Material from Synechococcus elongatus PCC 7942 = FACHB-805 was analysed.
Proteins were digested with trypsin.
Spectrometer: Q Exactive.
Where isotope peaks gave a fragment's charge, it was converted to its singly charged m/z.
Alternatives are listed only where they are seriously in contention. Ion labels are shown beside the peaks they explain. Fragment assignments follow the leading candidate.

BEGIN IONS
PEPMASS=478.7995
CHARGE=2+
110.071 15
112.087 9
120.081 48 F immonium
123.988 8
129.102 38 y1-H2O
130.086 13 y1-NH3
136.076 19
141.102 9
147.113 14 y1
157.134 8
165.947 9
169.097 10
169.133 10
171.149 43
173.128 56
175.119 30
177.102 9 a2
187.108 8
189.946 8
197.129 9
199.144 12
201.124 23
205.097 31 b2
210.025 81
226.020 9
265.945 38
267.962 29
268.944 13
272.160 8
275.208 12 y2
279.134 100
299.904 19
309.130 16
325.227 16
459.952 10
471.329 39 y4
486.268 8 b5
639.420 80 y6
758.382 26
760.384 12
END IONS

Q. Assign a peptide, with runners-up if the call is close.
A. FGIPAPVKK
Assignment confidence: almost certain

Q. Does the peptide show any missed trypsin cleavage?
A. 1, namely after K8.

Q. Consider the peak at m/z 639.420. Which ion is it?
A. m/z 639.420 represents y6, namely the last 6 residues (PAPVKK), charge 1+.

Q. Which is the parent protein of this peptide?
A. Argininosuccinate synthase (argG, Q31SC8), residues 164 to 172.